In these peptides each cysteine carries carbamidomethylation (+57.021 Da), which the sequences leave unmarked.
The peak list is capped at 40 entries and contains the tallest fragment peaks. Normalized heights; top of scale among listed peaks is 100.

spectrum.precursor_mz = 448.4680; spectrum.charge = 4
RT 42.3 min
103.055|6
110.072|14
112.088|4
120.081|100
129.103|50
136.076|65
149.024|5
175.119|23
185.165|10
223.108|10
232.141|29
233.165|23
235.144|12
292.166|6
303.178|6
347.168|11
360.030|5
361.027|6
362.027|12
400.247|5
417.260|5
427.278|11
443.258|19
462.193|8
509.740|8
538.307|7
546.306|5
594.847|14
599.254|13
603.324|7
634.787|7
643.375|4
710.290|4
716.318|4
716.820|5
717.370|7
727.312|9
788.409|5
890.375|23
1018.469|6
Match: FIVYSYKYQHDDGR
Conf.: secure, 99%
Mods: none | Share of listed intensity explained: 63% | Bonds covered: 10 of 13 | Measured neutral mass: 1789.843 Da | Order taken from the database: F1-V3, S5-Y6
Ions assigned: imm. F = 120.081, imm. Y = 136.076, y2 = 232.141, a2 = 233.165, y7 = 890.375, y1 = 175.119, imm. H = 110.072, y5 = 599.254, y3 = 347.168, y6 = 727.312, y4 = 462.193, y8(2+) = 509.740, y10(2+) = 634.787, internal-YK = 292.166, y8 = 1018.469, y11(2+)+i = 716.820, y6-NH3 = 710.290, y11(2+) = 716.318, imm. R-NH3 = 112.088

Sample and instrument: The sample material stems from Homo sapiens. Experimental condition: material: primary fibroblasts; treatment: untreated control; extract: cytoplasmic fraction; method: LC-MS/MS data-dependent, Q Exactive, label-free. Peptides were generated by digestion with trypsin. Spectra were acquired by HCD fragmentation.